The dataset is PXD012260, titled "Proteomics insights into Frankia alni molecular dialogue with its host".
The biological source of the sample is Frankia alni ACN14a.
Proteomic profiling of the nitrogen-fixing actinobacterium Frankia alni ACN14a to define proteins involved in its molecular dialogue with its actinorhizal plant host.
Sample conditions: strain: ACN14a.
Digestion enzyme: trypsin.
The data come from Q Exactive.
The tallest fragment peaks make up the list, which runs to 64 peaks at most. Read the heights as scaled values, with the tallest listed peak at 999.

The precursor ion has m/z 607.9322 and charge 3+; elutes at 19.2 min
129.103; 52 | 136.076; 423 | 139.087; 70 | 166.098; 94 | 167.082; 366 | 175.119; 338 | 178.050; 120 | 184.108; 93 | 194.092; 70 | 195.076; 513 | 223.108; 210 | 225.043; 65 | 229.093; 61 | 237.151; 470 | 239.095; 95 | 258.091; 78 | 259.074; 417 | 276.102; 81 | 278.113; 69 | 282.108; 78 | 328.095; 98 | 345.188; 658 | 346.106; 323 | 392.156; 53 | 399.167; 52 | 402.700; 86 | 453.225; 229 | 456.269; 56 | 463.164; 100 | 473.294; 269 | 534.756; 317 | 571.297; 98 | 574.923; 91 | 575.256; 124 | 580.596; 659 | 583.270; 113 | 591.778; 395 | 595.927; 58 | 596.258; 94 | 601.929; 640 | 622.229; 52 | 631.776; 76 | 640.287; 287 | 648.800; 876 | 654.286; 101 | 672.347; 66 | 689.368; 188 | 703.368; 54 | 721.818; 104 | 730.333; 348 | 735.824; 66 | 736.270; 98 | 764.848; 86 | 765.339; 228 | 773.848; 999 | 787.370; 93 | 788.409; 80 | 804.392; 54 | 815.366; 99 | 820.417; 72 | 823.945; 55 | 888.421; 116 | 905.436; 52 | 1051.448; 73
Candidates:
1) QM(ox)SYNNYTDTDAARR (99%)
Molecular formula: C73H112N24O29S | Theoretical neutral mass: 1820.7748 Da | Precursor error: -0.0 ppm | Share of listed intensity explained: 70% | Observed mass: 1820.775 Da
Annotated peaks:
y13(2+) 773.848
y11(2+) 648.800
y6(2+) 345.188
parent-H2O(3+) 601.929
y4(2+) 237.151
Imm-Y 136.076
b2-NH3 259.074
y10(2+) 591.778
y12(2+) 730.333
y1 175.119
b3-NH3 346.106
y9(2+) 534.756
y11-NH3(2+) 640.287
y4 473.294
y8(2+) 453.225
y13-NH3(2+) 765.339
y6 689.368
y8-NH3 888.421
y10-NH3(2+) 583.270
y12-NH3(2+) 721.818
b6-H2O 736.270
y5-NH3 571.297
y7-NH3 787.370
y13-H2O(2+) 764.848
y7(2+) 402.700
b2 276.102
b2-H2O 258.091
internal YN 278.113
y6-NH3 672.347
internal NN 229.093
y4-NH3 456.269
y7 804.392
internal YNN 392.156
y8 905.436
b5-H2O 622.229